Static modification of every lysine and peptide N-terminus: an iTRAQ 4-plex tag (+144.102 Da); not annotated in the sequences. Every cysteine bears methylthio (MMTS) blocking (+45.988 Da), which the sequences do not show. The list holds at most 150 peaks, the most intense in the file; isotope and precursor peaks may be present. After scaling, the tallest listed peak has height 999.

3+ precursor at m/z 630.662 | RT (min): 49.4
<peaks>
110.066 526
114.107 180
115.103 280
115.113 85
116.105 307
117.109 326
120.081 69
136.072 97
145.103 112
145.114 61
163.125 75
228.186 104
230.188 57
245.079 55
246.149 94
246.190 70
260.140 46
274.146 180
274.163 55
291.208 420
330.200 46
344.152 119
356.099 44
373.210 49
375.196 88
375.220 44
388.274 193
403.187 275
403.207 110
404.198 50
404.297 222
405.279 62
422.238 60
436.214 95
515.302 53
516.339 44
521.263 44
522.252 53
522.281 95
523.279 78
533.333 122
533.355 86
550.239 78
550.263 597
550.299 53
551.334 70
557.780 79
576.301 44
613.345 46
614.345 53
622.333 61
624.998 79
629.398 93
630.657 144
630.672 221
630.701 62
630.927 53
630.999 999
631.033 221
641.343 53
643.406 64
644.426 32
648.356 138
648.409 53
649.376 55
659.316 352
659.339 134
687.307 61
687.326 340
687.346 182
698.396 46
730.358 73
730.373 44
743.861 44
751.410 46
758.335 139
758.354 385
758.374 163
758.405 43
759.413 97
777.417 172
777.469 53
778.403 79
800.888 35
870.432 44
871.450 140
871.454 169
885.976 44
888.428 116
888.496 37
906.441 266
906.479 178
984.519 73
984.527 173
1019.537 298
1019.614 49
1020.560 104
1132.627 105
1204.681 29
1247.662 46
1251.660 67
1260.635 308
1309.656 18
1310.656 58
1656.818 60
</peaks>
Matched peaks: y2+ +LK (404.297), y3+ +E (533.333), y4+ +D (648.356), y5+ +E (777.417), y6+ +E (906.441), y7+ +L (1019.537), y8+ +I (1132.627), b2+ +EE (403.187), b3+ +F (550.263), b4+ +H (687.326), b5+ +A (758.354), b6+ +I (871.450), b7+ +L (984.527), y5-H2O+ (759.413), y6-H2O+ (888.428), a2+ (375.196), precursor-NH3+++ (624.998), imm. F (120.081), reporter ion (114.107), reporter ion (115.103), reporter ion (115.113), reporter ion (116.105), reporter ion (117.109)
Best hit: EEFHAILEEDELK (confidence 99%)
Monoisotopic mass: 1888.9662 Da
Matched intensity: 36%
Source protein: ADP-ribosylation factor 3 (ARF3, P40940)
Residues: 105-117
Species: Arabidopsis thaliana
Observed mass: 1888.964 Da

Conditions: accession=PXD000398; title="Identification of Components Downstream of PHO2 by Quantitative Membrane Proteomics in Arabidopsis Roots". The sample derives from Arabidopsis thaliana. Conditions of this sample: material: root; fraction: SCX fraction 48. Digestion enzyme: trypsin. Recorded on TripleTOF 5600.